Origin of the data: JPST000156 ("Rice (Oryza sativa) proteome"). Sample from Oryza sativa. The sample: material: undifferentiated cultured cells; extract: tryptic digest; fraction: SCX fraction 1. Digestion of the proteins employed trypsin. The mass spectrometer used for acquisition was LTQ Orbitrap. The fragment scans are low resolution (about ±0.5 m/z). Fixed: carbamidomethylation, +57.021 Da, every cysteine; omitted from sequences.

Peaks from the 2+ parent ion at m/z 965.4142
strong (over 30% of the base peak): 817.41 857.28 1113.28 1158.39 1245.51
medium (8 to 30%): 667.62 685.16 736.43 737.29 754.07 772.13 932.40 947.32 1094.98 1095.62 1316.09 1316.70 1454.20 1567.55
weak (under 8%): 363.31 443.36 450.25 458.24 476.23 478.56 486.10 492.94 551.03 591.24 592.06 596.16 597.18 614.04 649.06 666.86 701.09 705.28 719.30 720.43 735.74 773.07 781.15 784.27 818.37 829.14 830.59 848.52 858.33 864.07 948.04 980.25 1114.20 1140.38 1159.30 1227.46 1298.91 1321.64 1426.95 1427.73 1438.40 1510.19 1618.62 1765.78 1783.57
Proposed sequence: TDGPDQASPEDPEDLSEK
Confidence: confident, 99%
Theoretical neutral mass: 1928.8123 Da; Precursor mass error: +0.8 ppm; Intensity explained: 68%; Bonds covered: 11 of 17; Neutral mass: 1928.814 Da; Order taken from the database: T1-D2, G3-D5, P9-E10, P12-E13, S16-E17
Matched peaks: 363.31 [y3]; 476.23 [y4]; 486.10 [b5]; 591.24 [y5]; 596.16 [b6-H2O]; 614.04 [b6]; 685.16 [b7]; 754.07 [b8-H2O]; 772.13 [b8]; 773.07 [b8 isotope]; 817.41 [y7]; 818.37 [y7 isotope]; 857.28 [y16(2+)]; 932.40 [y8]; 980.25 [b10-H2O]; 1113.28 [b11]; 1114.20 [b11 isotope]; 1140.38 [y10-H2O]; 1158.39 [y10]; 1159.30 [y10 isotope]; 1227.46 [y11-H2O]; 1245.51 [y11]; 1316.70 [y12]; 1454.20 [b14]; 1567.55 [b15]; 1765.78 [b17-H2O]; 1783.57 [b17]